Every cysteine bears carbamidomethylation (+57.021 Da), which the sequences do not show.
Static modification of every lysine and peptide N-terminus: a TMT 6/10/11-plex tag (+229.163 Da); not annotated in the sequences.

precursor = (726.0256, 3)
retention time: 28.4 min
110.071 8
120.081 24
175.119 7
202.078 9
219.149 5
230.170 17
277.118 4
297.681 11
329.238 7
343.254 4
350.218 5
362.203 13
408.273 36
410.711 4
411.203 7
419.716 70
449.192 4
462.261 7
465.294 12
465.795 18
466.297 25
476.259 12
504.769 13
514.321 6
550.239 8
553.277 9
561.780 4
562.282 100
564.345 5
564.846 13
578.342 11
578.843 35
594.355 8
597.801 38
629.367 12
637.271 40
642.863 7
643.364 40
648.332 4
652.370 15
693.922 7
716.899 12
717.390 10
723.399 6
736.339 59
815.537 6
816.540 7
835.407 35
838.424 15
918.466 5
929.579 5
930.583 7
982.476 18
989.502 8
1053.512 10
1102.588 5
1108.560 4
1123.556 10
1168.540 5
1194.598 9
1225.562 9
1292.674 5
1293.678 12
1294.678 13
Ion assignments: 175.119 (y1) | 449.192 (y3) | 550.239 (y4) | 637.271 (y5) | 736.339 (y6) | 835.407 (y7) | 982.476 (y8) | 1053.512 (y9) | 1168.540 (y10) | 1225.562 (y11) | 329.238 (b1) | 466.297 (b2) | 594.355 (b3) | 297.681 (b3 2+) | 723.399 (b4) | 362.203 (b4 2+) | 838.424 (b5) | 419.716 (b5 2+) | 476.259 (b6 2+) | 504.769 (b7 2+) | 1123.556 (b8) | 562.282 (b8 2+) | 1194.598 (b9) | 597.801 (b9 2+) | 410.711 (b5-H2O 2+) | 411.203 (b5-NH3 2+) | 553.277 (b8-H2O 2+) | 110.071 (imm. H) | 120.081 (imm. F) | 230.170 (intact tag)
Proposed sequence: VHQEDLGDAFVVSTCNR [99%]
Chemical formula: C89[13C]4H147N26[15N]O31S
Mass error: -1.5 ppm
Matched intensity: 63%
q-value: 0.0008
Measured neutral mass: 2175.055 Da
Order taken from the database: C15-N16

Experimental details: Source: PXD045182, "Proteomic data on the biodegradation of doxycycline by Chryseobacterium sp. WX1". This sample is of Chryseobacterium sp. P567 origin. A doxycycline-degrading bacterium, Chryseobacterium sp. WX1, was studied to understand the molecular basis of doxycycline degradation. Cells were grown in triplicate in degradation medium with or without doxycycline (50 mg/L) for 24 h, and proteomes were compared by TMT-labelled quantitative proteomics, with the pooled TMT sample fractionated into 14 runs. Recorded for this sample: strain: WX1; material: cells; time: 24 h; medium: doxycycline degradation medium. Digestion was done with trypsin. MS instrument: Orbitrap Exploris 480 | fragmentation: HCD.